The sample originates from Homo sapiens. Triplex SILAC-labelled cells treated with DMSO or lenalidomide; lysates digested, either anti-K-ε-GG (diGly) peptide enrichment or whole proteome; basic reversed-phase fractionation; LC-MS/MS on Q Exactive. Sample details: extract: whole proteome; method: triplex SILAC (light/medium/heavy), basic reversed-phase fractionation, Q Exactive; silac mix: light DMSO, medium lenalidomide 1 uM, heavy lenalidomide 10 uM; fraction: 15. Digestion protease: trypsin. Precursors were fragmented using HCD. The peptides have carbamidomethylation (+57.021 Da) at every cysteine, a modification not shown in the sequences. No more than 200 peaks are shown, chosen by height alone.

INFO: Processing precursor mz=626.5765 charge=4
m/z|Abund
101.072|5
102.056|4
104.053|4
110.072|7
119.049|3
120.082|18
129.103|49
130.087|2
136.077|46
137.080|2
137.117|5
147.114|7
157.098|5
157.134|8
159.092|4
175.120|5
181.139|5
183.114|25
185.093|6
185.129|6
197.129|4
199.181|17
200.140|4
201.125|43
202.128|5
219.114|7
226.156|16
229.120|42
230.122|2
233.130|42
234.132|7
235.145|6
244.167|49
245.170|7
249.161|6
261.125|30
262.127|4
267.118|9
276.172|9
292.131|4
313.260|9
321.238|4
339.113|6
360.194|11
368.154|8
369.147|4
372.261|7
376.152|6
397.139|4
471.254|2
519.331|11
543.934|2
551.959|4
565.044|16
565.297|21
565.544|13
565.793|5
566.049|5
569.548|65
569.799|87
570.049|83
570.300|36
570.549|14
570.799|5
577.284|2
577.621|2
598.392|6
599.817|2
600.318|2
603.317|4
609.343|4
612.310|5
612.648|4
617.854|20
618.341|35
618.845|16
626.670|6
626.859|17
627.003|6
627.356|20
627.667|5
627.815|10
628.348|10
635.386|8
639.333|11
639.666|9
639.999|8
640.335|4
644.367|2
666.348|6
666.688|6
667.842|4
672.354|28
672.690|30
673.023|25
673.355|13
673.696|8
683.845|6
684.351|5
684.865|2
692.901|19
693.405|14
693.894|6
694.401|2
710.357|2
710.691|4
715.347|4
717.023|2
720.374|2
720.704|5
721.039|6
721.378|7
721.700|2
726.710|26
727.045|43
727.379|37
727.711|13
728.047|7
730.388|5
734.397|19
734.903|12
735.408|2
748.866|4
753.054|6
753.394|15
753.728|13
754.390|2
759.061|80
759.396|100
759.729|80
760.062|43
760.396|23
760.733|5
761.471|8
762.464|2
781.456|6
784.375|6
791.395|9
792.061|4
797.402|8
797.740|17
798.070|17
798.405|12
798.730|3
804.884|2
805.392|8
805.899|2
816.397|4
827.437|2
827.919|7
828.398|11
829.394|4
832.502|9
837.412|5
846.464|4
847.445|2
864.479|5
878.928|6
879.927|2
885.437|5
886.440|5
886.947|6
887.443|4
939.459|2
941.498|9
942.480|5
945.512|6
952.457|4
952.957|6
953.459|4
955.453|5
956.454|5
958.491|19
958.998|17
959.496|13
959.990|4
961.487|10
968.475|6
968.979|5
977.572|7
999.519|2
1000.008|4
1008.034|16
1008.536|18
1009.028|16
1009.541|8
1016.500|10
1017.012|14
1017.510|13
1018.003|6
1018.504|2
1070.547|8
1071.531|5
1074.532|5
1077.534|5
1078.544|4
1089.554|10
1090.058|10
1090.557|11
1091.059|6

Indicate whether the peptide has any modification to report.
No, none to report.

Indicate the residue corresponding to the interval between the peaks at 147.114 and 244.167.
Measured gap 97.053 versus residue mass 97.053: a match to proline (P).

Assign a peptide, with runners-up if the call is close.
- IDPYVFDREGLKECYVFKPK [high]

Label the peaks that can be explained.
Imm-E 102.06 | Imm-F 120.08 | y1-H2O 129.10 | y1-NH3 130.09 | Imm-Y 136.08 | Imm-Y 13C 137.08 | y1 147.11 | a2 201.13 | a2 13C 202.13 | y2-H2O 226.16 | b2 229.12 | b2 13C 230.12 | y2 244.17 | y2 13C 245.17 | internal PYV 360.19 | y3 372.26 | internal DPY 376.15 | y7 2+ 471.25 | y4 519.33 | y18 4+ 569.55 | y18 4+ 13C 569.80 | y18 4+ 13C2 570.05 | y18 4+ 13C3 570.30 | y9 2+ 599.82 | y9 2+ 13C 600.32 | y15 3+ 639.33 | y15 3+ 13C 639.67 | y15 3+ 13C2 640.00 | y15 3+ 13C3 640.34 | y16 3+ 672.35 | y16 3+ 13C 672.69 | y16 3+ 13C2 673.02 | y16 3+ 13C3 673.36 | y17 3+ 726.71 | y17 3+ 13C 727.05 | y17 3+ 13C2 727.38 | y17 3+ 13C3 727.71 | y18 3+ 759.06 | y18 3+ 13C 759.40 | y18 3+ 13C2 759.73 | y18 3+ 13C3 760.06 | y6 781.46 | y19 3+ 797.40 | y19 3+ 13C 797.74 | y19 3+ 13C2 798.07 | y19 3+ 13C3 798.41 | y13 2+ 827.44 | y7 941.50 | y15 2+ 958.49 | y15 2+ 13C 959.00 | y15 2+ 13C2 959.50 | y15 2+ 13C3 959.99 | y16-NH3 2+ 999.52 | y16 2+ 1008.03 | y16 2+ 13C 1008.54 | y8 1070.55 | y17 2+ 1089.55 | y17 2+ 13C 1090.06 | y17 2+ 13C2 1090.56 | y17 2+ 13C3 1091.06